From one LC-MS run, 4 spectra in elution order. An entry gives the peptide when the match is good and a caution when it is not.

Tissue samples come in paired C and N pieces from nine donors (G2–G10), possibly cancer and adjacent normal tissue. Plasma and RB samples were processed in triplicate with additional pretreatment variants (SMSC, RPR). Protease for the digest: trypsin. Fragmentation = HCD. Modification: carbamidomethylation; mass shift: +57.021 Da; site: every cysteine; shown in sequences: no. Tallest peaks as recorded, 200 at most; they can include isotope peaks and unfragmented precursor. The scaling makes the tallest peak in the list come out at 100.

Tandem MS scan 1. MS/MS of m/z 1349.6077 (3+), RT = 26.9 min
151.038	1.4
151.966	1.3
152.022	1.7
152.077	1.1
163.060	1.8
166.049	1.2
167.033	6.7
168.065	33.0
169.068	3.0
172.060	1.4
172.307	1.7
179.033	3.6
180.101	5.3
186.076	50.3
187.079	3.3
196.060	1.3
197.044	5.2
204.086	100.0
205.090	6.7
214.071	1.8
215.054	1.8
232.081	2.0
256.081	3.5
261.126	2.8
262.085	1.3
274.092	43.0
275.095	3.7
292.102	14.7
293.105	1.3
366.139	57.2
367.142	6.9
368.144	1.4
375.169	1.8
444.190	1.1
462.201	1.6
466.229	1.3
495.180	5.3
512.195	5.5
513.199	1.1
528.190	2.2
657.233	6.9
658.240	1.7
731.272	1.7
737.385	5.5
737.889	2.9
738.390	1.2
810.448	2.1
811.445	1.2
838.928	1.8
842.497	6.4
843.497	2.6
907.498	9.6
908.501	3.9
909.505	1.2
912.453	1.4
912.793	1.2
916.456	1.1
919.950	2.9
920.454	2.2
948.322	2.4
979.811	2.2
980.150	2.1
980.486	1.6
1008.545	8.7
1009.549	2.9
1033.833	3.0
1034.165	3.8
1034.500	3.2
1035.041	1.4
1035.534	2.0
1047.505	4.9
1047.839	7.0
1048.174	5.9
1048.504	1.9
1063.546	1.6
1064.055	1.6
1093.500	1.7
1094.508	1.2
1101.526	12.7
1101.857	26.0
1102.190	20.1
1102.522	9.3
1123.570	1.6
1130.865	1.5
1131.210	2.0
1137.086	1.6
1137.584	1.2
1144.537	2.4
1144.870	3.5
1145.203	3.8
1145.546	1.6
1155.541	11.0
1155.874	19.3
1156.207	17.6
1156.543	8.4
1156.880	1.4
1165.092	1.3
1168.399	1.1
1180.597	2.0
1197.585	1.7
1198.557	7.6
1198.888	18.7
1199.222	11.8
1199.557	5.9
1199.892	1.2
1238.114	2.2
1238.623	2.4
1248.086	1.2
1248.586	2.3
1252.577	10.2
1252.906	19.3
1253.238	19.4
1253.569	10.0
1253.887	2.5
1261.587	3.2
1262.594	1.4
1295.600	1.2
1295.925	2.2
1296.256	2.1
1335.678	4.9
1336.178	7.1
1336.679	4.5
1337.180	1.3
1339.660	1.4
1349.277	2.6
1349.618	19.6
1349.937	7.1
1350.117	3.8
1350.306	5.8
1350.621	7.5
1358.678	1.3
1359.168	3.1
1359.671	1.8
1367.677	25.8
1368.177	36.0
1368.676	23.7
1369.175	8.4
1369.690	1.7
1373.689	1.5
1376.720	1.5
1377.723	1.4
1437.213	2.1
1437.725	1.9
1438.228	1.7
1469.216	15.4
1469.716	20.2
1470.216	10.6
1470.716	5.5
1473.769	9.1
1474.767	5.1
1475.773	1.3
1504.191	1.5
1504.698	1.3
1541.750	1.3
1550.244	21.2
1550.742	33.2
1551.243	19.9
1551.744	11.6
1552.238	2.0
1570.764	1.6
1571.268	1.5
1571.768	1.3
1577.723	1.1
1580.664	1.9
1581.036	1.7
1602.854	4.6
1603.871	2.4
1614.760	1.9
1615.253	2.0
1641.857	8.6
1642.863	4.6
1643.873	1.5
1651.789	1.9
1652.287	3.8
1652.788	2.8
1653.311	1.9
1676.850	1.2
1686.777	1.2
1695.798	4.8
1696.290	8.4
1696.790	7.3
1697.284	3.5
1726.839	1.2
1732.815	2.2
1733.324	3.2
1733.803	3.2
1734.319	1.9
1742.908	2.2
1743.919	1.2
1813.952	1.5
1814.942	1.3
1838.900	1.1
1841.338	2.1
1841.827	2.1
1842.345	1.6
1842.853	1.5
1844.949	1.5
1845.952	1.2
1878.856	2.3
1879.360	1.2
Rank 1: IM(+15.99)NSFGPSAATPAPPGVDTPPPSRPEK plus O-linked sugar of composition HexNAc2Hex2NeuAc2 (+1312.455 Da), site not determined
Certainty: fairly confident, 90%
Fragment ions: oxonium HexNAc-2H2O 168.065; oxonium HexNAc-2H2O M+1 169.068; oxonium HexNAc-H2O 186.076; oxonium HexNAc-H2O M+1 187.079; oxonium HexNAc 204.086; oxonium HexNAc M+1 205.090; b2 261.126; internal-M(+15.99)N 262.085; oxonium NeuAc-H2O 274.092; oxonium NeuAc-H2O M+1 275.095; oxonium NeuAc 292.102; oxonium NeuAc M+1 293.105; oxonium HexHexNAc 366.139; oxonium HexHexNAc M+1 367.142; oxonium HexHexNAc M+2 368.144; b3 375.169; b4-H2O 444.190; b4 462.201; internal-PPGVD 466.229; oxonium Hex2HexNAc 528.190; oxonium HexHexNAcNeuAc 657.233; oxonium HexHexNAcNeuAc M+1 658.240; y14(2+) 737.385; y14(2+) M+1 737.889; y14(2+) M+2 738.390; y7 810.448; y7 M+1 811.445; y8 907.498; y8 M+1 908.501; y8 M+2 909.505; Y1(3+) 979.811; Y1(3+) M+1 980.150; Y1(3+) M+2 980.486; y9 1008.545; y9 M+1 1009.549; y21(2+) 1035.041; y21(2+) M+1 1035.534; y22(2+) 1063.546; y22(2+) M+1 1064.055; b11 1093.500; b11 M+1 1094.508; y10 1123.570; y23(2+) 1137.086; y23(2+) M+1 1137.584; y24(2+) 1180.597; b13-CH4SO 1197.585; b13 1261.587; b13 M+1 1262.594; Y0(2+) 1367.677; Y0(2+) M+1 1368.177; Y0(2+) M+2 1368.676; Y0(2+) M+3 1369.175; y13 1376.720; y13 M+1 1377.723; Y1(2+) 1469.216; Y1(2+) M+1 1469.716; Y1(2+) M+2 1470.216; Y1(2+) M+3 1470.716; y14 1473.769; y14 M+1 1474.767; y14 M+2 1475.773; y16 1641.857; y16 M+1 1642.863; y16 M+2 1643.873; y17 1742.908; y17 M+1 1743.919; y18 1813.952; y18 M+1 1814.942

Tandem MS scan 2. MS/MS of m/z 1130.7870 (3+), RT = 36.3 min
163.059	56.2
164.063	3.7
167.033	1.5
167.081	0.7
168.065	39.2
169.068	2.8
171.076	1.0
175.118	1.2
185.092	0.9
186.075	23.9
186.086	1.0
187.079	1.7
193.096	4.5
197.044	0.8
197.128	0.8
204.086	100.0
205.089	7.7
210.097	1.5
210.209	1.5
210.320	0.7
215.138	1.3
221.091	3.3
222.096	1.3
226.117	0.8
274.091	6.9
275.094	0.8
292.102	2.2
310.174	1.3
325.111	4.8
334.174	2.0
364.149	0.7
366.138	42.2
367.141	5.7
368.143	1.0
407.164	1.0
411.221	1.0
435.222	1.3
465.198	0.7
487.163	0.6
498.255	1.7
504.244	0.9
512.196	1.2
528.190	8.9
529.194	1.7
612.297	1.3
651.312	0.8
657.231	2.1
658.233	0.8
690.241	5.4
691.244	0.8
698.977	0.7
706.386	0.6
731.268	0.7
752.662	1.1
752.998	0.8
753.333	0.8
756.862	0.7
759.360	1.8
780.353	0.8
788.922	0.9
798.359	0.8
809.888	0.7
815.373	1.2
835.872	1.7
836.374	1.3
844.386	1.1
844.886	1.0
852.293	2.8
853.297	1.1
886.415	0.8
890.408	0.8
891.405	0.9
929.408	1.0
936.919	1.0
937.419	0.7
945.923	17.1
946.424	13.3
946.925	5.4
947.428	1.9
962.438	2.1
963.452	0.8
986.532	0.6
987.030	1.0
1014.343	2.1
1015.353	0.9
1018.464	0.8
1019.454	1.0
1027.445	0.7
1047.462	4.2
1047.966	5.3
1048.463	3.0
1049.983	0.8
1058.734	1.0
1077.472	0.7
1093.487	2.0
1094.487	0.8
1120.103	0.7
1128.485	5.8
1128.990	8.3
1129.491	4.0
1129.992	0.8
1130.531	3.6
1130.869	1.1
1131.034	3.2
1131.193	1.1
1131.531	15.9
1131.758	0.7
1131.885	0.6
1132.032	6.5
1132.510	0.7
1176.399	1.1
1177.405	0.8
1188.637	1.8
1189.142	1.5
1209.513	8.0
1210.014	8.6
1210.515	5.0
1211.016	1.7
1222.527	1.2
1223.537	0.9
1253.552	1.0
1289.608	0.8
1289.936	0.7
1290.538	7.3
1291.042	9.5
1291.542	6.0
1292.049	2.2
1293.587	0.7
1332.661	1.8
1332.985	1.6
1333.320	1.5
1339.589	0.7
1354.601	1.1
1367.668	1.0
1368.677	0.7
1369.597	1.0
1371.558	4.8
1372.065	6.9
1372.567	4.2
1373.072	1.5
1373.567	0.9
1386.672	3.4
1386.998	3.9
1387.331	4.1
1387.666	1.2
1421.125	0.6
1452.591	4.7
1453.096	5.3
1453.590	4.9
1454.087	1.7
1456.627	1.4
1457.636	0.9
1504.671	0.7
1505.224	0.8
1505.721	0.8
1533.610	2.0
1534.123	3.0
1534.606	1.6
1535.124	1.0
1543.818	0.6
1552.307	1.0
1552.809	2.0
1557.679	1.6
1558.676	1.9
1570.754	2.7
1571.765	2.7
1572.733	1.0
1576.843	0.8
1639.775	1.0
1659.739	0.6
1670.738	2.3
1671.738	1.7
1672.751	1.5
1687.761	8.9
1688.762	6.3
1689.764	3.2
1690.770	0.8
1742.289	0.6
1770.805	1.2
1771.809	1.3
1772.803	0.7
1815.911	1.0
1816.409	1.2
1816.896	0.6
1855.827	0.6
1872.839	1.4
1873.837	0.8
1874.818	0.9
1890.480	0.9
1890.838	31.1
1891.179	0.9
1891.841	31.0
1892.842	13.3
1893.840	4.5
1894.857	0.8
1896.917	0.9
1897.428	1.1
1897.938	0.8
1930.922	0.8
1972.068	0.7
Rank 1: GYLTSFEMFNSTYK plus an N-glycan near 1703 Da; its composition is open
Certainty: fairly confident, 90%
Fragment ions: oxonium HexNAc-2H2O 168.065; oxonium HexNAc-2H2O M+1 169.068; oxonium HexNAc-H2O 186.075; oxonium HexNAc-H2O M+1 187.079; a2 193.096; internal-LT-H2O 197.128; oxonium HexNAc 204.086; oxonium HexNAc M+1 205.089; internal-LT 215.138; b2 221.091; y2 310.174; b3 334.174; internal-SFE 364.149; oxonium HexHexNAc 366.138; oxonium HexHexNAc M+1 367.141; oxonium HexHexNAc M+2 368.143; b4 435.222; internal-TSFE 465.198; y4 498.255; oxonium Hex2HexNAc 528.190; oxonium Hex2HexNAc M+1 529.194; y5 612.297; Y3(3+) 752.662; Y3(3+) M+1 752.998; Y3(3+) M+2 753.333; y6 759.360; Y0(2+) 844.386; Y0(2+) M+1 844.886; Y1(2+) 945.923; Y1(2+) M+1 946.424; Y1(2+) M+2 946.925; Y1(2+) M+3 947.428; Y2(2+) 1047.462; Y2(2+) M+1 1047.966; Y2(2+) M+2 1048.463; Y3(2+) 1128.485; Y3(2+) M+1 1128.990; Y3(2+) M+2 1129.491; Y3(2+) M+3 1129.992; Y4(2+) 1209.513; Y4(2+) M+1 1210.014; Y4(2+) M+2 1210.515; Y4(2+) M+3 1211.016; Y5(2+) 1290.538; Y5(2+) M+1 1291.042; Y5(2+) M+2 1291.542; Y5(2+) M+3 1292.049; y11 1354.601; Y0 1687.761; Y0 M+1 1688.762; Y0 M+2 1689.764; Y0 M+3 1690.770; Y1 1890.838; Y1 M+1 1891.841; Y1 M+2 1892.842; Y1 M+3 1893.840

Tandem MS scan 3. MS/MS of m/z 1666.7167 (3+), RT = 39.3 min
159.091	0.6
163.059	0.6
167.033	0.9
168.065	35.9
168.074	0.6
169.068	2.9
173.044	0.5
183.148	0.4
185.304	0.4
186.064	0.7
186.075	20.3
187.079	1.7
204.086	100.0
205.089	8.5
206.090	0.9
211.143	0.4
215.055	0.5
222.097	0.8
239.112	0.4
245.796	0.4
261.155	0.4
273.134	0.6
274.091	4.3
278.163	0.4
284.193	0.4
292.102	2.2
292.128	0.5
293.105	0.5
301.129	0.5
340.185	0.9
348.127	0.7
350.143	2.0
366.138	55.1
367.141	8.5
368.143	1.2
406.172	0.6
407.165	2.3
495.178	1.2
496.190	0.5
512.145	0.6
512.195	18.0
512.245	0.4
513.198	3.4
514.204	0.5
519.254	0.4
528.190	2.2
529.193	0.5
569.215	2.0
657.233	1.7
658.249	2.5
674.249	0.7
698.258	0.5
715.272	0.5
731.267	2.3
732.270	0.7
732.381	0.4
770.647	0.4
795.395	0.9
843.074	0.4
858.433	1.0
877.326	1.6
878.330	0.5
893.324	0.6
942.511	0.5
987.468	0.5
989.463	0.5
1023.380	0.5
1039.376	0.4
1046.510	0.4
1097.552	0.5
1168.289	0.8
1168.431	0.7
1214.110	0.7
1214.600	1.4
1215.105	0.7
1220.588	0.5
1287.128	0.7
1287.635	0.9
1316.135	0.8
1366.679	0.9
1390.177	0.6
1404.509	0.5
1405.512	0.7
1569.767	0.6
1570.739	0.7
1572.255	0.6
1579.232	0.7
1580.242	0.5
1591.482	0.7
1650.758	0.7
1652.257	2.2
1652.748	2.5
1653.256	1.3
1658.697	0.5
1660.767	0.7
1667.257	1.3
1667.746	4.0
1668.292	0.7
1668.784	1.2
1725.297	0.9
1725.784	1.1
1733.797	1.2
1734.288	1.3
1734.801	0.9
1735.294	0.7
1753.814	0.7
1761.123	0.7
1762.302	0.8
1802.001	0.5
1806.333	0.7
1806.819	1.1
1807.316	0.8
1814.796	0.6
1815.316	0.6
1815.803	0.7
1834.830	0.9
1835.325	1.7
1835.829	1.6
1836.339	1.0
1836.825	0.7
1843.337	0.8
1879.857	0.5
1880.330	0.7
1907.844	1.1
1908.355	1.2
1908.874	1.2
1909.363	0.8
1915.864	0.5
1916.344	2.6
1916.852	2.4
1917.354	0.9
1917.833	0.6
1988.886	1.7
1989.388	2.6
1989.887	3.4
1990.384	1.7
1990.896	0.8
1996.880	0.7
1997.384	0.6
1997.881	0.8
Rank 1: none found

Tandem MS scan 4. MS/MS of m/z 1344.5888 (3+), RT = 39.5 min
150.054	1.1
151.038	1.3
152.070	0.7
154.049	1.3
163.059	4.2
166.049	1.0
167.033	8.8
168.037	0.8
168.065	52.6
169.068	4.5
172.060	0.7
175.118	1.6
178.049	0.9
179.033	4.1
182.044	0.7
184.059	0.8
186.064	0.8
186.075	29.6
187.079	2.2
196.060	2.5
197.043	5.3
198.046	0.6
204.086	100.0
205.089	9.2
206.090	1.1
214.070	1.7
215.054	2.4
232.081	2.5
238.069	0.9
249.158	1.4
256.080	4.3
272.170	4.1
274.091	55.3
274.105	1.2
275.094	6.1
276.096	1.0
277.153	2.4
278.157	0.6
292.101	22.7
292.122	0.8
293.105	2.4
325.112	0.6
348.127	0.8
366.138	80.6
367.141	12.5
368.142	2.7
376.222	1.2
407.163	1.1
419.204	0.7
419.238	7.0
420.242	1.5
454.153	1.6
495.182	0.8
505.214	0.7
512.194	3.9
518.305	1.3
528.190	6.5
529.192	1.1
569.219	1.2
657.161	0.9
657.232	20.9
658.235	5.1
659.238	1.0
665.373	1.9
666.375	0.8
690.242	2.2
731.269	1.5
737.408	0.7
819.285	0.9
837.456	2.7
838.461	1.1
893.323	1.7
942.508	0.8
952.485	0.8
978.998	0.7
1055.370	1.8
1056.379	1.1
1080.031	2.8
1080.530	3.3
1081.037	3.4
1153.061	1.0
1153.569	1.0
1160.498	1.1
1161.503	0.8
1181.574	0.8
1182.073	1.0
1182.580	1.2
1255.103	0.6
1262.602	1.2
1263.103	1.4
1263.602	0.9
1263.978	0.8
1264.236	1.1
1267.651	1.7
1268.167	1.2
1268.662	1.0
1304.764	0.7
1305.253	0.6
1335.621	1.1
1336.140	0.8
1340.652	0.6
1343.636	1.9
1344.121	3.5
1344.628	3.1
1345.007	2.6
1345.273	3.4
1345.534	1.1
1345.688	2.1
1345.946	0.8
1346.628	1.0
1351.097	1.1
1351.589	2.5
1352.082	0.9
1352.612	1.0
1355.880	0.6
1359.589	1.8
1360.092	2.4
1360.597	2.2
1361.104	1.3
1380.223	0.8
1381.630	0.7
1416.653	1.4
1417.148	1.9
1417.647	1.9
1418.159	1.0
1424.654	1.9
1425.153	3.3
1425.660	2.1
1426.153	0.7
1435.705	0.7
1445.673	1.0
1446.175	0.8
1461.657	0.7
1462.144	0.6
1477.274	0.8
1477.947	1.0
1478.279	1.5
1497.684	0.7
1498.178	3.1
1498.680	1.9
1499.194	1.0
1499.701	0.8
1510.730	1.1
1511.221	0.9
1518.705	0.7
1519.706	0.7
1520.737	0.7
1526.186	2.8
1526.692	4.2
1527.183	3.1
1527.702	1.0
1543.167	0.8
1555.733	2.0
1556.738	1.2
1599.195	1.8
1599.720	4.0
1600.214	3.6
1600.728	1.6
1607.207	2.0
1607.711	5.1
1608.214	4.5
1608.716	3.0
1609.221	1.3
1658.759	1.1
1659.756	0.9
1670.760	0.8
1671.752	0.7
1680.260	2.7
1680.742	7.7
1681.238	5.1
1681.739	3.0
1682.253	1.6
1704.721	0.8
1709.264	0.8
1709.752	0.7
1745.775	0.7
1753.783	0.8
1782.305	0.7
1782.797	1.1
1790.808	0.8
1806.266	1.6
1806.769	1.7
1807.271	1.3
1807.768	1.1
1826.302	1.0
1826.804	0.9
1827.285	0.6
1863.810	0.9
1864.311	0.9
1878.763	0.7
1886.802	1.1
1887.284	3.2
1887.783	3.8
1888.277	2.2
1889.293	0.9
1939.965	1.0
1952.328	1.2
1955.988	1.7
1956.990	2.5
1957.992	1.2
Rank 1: IYVLDGTQNDTAFVFPR, glycosylated (about 2076 Da of glycan, composition uncertain)
Certainty: fairly confident, 90%
Fragment ions: oxonium HexNAc-2H2O 168.065; oxonium HexNAc-2H2O M+1 169.068; y1 175.118; oxonium HexNAc-H2O 186.075; oxonium HexNAc-H2O M+1 187.079; oxonium HexNAc 204.086; oxonium HexNAc M+1 205.089; oxonium HexNAc M+2 206.090; a2 249.158; y2 272.170; oxonium NeuAc-H2O 274.091; oxonium NeuAc-H2O M+1 275.094; oxonium NeuAc-H2O M+2 276.096; b2 277.153; b2 M+1 278.157; oxonium NeuAc 292.101; oxonium NeuAc M+1 293.105; oxonium HexHexNAc 366.138; oxonium HexHexNAc M+1 367.141; oxonium HexHexNAc M+2 368.142; b3 376.222; y3 419.238; y3 M+1 420.242; y4 518.305; oxonium Hex2HexNAc 528.190; oxonium Hex2HexNAc M+1 529.192; oxonium HexHexNAcNeuAc 657.232; oxonium HexHexNAcNeuAc M+1 658.235; oxonium HexHexNAcNeuAc M+2 659.238; y5 665.373; y5 M+1 666.375; y7 837.456; y7 M+1 838.461; Y1(2+) 1080.031; Y1(2+) M+1 1080.530; Y1(2+) M+2 1081.037; Y3(2+) 1262.602; Y3(2+) M+1 1263.103; Y3(2+) M+2 1263.602; y12-NH3 1335.621; Y5(2+) 1424.654; Y5(2+) M+1 1425.153; Y5(2+) M+2 1425.660; Y5(2+) M+3 1426.153; Y0 1955.988; Y0 M+1 1956.990; Y0 M+2 1957.992